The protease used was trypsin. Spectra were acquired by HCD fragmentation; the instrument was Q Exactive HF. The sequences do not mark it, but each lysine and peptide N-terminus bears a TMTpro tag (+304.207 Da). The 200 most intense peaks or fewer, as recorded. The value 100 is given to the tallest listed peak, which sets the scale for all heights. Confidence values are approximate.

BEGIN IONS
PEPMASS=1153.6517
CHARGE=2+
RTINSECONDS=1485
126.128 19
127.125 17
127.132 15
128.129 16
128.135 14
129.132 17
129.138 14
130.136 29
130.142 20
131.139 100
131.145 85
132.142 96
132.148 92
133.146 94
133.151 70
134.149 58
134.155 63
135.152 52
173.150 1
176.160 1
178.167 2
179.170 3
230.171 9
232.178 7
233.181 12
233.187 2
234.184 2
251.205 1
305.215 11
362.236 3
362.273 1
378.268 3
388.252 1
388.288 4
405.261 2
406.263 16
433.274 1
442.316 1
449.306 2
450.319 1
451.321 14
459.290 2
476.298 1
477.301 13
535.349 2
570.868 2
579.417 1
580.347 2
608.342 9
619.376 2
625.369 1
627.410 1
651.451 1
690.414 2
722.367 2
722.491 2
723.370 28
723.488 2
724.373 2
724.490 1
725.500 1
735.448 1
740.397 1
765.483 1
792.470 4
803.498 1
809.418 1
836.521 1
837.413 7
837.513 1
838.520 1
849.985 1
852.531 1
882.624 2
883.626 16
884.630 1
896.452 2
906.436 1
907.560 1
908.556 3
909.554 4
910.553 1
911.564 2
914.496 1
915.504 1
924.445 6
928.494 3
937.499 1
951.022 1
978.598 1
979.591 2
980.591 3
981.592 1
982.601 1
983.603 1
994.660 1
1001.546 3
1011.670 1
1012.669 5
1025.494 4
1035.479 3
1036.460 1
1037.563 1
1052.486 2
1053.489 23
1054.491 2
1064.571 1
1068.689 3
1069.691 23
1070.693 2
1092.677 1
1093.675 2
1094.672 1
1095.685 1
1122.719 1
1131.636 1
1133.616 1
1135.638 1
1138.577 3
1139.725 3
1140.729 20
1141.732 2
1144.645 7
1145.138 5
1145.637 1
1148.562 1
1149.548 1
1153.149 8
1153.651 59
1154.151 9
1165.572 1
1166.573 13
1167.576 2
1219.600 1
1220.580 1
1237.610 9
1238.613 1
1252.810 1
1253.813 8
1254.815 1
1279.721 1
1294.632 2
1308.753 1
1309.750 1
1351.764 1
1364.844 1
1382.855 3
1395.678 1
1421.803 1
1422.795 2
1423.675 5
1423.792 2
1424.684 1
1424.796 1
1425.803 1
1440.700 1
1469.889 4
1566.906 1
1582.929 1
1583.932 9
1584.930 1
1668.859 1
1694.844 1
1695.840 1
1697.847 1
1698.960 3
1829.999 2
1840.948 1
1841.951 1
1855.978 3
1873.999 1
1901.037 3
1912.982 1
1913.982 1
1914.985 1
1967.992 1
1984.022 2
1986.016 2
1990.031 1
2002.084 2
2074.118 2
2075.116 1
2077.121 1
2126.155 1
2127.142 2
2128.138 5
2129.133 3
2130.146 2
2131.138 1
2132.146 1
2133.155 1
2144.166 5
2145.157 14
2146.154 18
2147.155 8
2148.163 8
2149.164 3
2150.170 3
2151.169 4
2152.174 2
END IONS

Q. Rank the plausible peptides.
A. TAMDNSEIAGEKK
ID confidence: high
Alternative assignments: n/a

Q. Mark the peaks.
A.
126.13,tag reporter
127.13,tag reporter
127.13,tag reporter
128.13,tag reporter
128.14,tag reporter
129.13,tag reporter
129.14,tag reporter
130.14,tag reporter
130.14,tag reporter
131.14,tag reporter
131.15,tag reporter
132.14,tag reporter
132.15,tag reporter
133.15,tag reporter
133.15,tag reporter
134.15,tag reporter
134.16,tag reporter
135.15,tag reporter
305.22,whole tag
378.27,a1
406.26,b1
449.31,a2
451.32,y1
459.29,b2-H2O
477.30,b2
580.35,a3
608.34,b3
619.38,internal GEK
627.41,y6 2+
690.41,internal AGEK
723.37,b4
724.37,b4 isotope
735.45,y8 2+
792.47,y9 2+
809.42,a5
837.41,b5
849.99,y10 2+
883.63,y2
884.63,y2 isotope
896.45,a6
906.44,b6-H2O
924.45,b6
928.49,b12 2+
951.02,y12 2+
994.66,y3-H2O
1012.67,y3
1025.49,a7
1035.48,b7-H2O
1036.46,b7-NH3
1053.49,b7
1054.49,b7 isotope
1069.69,y4
1070.69,y4 isotope
1122.72,y5-H2O
1138.58,a8
1140.73,y5
1141.73,y5 isotope
1144.65,precursor-H2O 2+
1145.14,precursor-H2O 2+ isotope
1145.64,precursor-H2O 2+ 2nd isotope
1148.56,b8-H2O
1149.55,b8-NH3
1153.65,precursor 2+
1154.15,precursor 2+ isotope
1166.57,b8
1167.58,b8 isotope
1219.60,b9-H2O
1220.58,b9-NH3
1237.61,b9
1238.61,b9 isotope
1253.81,y6
1254.82,y6 isotope
1294.63,b10
1364.84,y7-H2O
1382.86,y7
1395.68,a11
1423.68,b11
1424.68,b11 isotope
1469.89,y8
1566.91,y9-NH3
1583.93,y9
1584.93,y9 isotope
1698.96,y10
1830.00,y11
1855.98,b12
1901.04,y12